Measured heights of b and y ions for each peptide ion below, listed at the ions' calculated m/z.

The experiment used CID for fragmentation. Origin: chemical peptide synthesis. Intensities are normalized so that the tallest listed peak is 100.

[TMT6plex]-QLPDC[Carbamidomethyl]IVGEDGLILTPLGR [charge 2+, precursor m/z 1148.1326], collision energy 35
358.2288 19 b(1)
442.2773 16 y(4)
470.3029 4 y(9)^2
471.3128 26 b(2)
543.3250 13 y(5)
568.3656 1 b(3)
656.4090 10 y(6)
683.3926 60 b(4)
769.4930 9 y(7)
843.4232 11 b(5)
864.4535 2 y(16)^2
882.5771 6 y(8)
939.5986 100 y(9)
956.5073 17 b(6)
969.5219 4 y(18)^2
1054.6255 15 y(10)
1055.5757 36 b(7)
1112.5972 8 b(8)
1183.6681 5 y(11)
1240.6896 41 y(12)
1241.6398 38 b(9)
1339.7579 15 y(13)
1356.6666 75 b(10)
1413.6881 3 b(11)
1452.8420 1 y(14)
1526.7722 11 b(12)
1612.8727 43 y(15)
1639.8563 13 b(13)
1752.9403 11 b(14)
1824.9524 38 y(17)
1853.9880 7 b(15)
1938.0365 8 y(18)

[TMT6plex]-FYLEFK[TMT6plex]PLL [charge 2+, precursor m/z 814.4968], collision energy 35
342.2387 3 y(3)
377.2386 12 b(1)
540.3019 13 b(2)
626.3812 1 y(8)^2
643.8811 100 b(6)^2
653.3860 12 b(3)
692.4075 11 b(7)^2
699.4966 26 y(4)
748.9495 52 b(8)^2
782.4286 20 b(4)
846.5651 17 y(5)
929.4970 9 b(5)
975.6076 15 y(6)
1088.6917 13 y(7)
1251.7550 13 y(8)
1286.7549 8 b(6)

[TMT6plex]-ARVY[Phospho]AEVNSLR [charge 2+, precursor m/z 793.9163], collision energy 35
288.2030 8 y(2)
301.2073 27 b(1)
359.1981 5 y(6)^2
375.2350 12 y(3)
457.3084 25 b(2)
489.2780 20 y(4)
500.2467 8 b(6)^2
549.7809 11 b(7)^2
556.3768 20 b(3)
588.3464 100 y(5)
606.8024 37 b(8)^2
643.8163 33 y(10)^2
650.3184 20 b(9)^2
706.8605 36 b(10)^2
717.3890 36 y(6)
799.4065 9 b(4)
870.4436 9 b(5)
999.4862 83 b(6)
1031.4558 20 y(8)
1098.5547 27 b(7)
1130.5242 38 y(9)
1212.5975 23 b(8)
1286.6252 14 y(10)
1299.6296 4 b(9)
1412.7136 18 b(10)

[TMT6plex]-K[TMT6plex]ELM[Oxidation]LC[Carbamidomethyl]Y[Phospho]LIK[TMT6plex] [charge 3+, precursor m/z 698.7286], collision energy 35
358.7390 6 b(2)^2
376.2757 13 y(1)
415.2810 6 b(3)^2
488.7987 4 b(4)^2
489.3598 10 y(2)
545.3408 4 b(5)^2
587.4281 1 b(1)
602.4438 4 y(3)
625.3561 4 b(6)^2
633.3154 1 y(7)^2
689.8575 100 y(8)^2
716.4707 1 b(2)
746.8709 2 b(7)^2
754.3788 1 y(9)^2
803.4130 5 b(8)^2
829.5547 2 b(3)
845.4735 5 y(4)
859.9550 4 b(9)^2
976.5901 1 b(4)
1005.5042 2 y(5)
1118.5883 3 y(6)

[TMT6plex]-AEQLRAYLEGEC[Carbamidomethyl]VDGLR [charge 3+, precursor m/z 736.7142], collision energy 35
230.6293 6 y(4)^2
301.2073 3 b(1)
345.2245 45 y(3)
414.2505 9 b(5)^2
430.2499 6 b(2)
449.7690 2 b(6)^2
460.2514 3 y(4)
517.7322 3 y(9)^2
531.3007 8 b(7)^2
558.3085 8 b(3)
559.3198 11 y(5)
574.2742 3 y(10)^2
587.8427 12 b(8)^2
652.3640 51 b(9)^2
655.8059 3 y(11)^2
671.3926 6 b(4)
680.8748 8 b(10)^2
691.3245 5 y(12)^2
719.3505 17 y(6)
745.3961 11 b(11)^2
769.3750 6 y(13)^2
825.4114 17 b(12)^2
827.4937 6 b(5)
848.3931 5 y(7)
874.9456 11 b(13)^2
889.9464 9 y(15)^2
905.4146 17 y(8)
932.4590 100 b(14)^2
954.4677 3 y(16)^2
960.9698 12 b(15)^2
1017.5118 18 b(16)^2
1034.4572 6 y(9)
1061.5941 2 b(7)
1147.5413 3 y(10)
1174.6782 2 b(8)
1303.7208 2 b(9)
1310.6045 2 y(11)
1381.6416 3 y(12)

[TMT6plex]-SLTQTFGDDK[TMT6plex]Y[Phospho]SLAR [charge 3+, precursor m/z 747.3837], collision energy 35
246.1561 3 y(2)
317.2022 6 b(1)
359.2401 3 y(3)
430.2863 6 b(2)
446.2722 4 y(4)
523.7835 64 y(6)^2
531.3340 9 b(3)
581.2969 100 y(7)^2
638.8104 6 y(8)^2
659.3926 13 b(4)
667.3212 17 y(9)^2
689.3018 5 y(5)
740.8553 14 y(10)^2
760.4402 9 b(5)
776.4246 7 b(10)^2
791.3792 8 y(11)^2
897.9394 10 b(11)^2
905.9324 5 y(13)^2
907.5087 10 b(6)
941.4554 8 b(12)^2
962.4744 9 y(14)^2
964.5301 8 b(7)
997.9974 18 b(13)^2
1033.5160 43 b(14)^2
1046.5597 5 y(6)
1079.5570 46 b(8)
1161.5867 2 y(7)
1194.5840 30 b(9)
1333.6350 2 y(9)

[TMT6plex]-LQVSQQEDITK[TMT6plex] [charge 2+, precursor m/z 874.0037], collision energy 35
343.2543 29 b(1)
376.2757 40 y(1)
417.7422 2 y(5)^2
471.3128 65 b(2)
477.3234 37 y(2)
545.8007 1 y(7)^2
570.3813 44 b(3)
589.3167 6 y(8)^2
590.4075 97 y(3)
657.4133 24 b(4)
702.8802 4 y(10)^2
705.4344 35 y(4)
785.4719 27 b(5)
834.4770 29 y(5)
913.5305 19 b(6)
962.5356 22 y(6)
1042.5730 24 b(7)
1090.5941 12 y(7)
1157.6000 100 b(8)
1177.6262 76 y(8)
1270.6841 25 b(9)
1276.6946 27 y(9)
1371.7317 18 b(10)
1404.7532 27 y(10)

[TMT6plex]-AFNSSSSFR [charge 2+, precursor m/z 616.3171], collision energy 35
175.1190 7 y(1)
248.6293 5 y(4)^2
301.2073 52 b(1)
322.1874 11 y(2)
335.6614 3 y(6)^2
392.6828 11 y(7)^2
409.2194 9 y(3)
448.2757 38 b(2)
466.2170 5 y(8)^2
496.2514 17 y(4)
562.3187 61 b(3)
583.2834 51 y(5)
649.3507 42 b(4)
670.3155 32 y(6)
736.3827 59 b(5)
784.3584 51 y(7)
823.4147 59 b(6)
910.4468 90 b(7)
931.4268 100 y(8)
1057.5151 57 b(8)

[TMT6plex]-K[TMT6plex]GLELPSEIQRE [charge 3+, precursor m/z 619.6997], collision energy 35
294.2177 3 b(1)^2
304.1616 1 y(2)
322.7284 4 b(2)^2
379.2704 13 b(3)^2
381.1931 1 y(6)^2
429.7194 25 y(7)^2
432.2201 2 y(3)
443.7917 100 b(4)^2
486.2614 14 y(8)^2
500.3338 49 b(5)^2
545.3042 18 y(4)
548.8602 4 b(6)^2
587.4281 2 b(1)
592.3762 5 b(7)^2
644.4496 2 b(2)
656.8975 59 b(8)^2
674.3468 4 y(5)
713.4395 21 b(9)^2
757.5336 2 b(3)
761.3788 9 y(6)
777.4688 15 b(10)^2
858.4316 52 y(7)
886.5762 8 b(4)
971.5156 16 y(8)
999.6603 7 b(5)
1100.5582 5 y(9)
1270.6637 3 y(11)

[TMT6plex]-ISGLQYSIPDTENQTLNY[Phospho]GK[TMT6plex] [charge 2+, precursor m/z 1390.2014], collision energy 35
430.2863 2 b(2)
433.2972 3 y(2)
487.3078 5 b(3)
600.3918 11 b(4)
676.3268 5 y(3)
728.4504 27 b(5)
790.3698 10 y(4)
891.5137 31 b(6)
903.4539 8 y(5)
978.5458 54 b(7)
1004.5015 10 y(6)
1091.6299 73 b(8)
1188.6826 2 b(9)
1246.6030 14 y(8)
1303.7096 43 b(10)
1404.7572 2 b(11)
1476.6934 40 y(10)
1533.7998 9 b(12)
1591.7202 19 y(11)
1647.8428 4 b(13)
1688.7731 100 y(12)
1775.9014 5 b(14)
1801.8571 6 y(13)
1876.9490 3 b(15)
1888.8892 10 y(14)
1990.0331 4 b(16)

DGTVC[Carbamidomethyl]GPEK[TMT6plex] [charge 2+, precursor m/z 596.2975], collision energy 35
274.1034 11 b(3)
330.1999 2 y(4)^2
373.1718 10 b(4)
376.2757 21 y(1)
410.2152 53 y(5)^2
459.7495 20 y(6)^2
505.3183 9 y(2)
510.2733 9 y(7)^2
533.2025 26 b(5)
538.7840 7 y(8)^2
590.2239 3 b(6)
602.3711 34 y(3)
659.3926 95 y(4)
687.2767 2 b(7)
816.3193 5 b(8)
819.4232 100 y(5)
918.4916 4 y(6)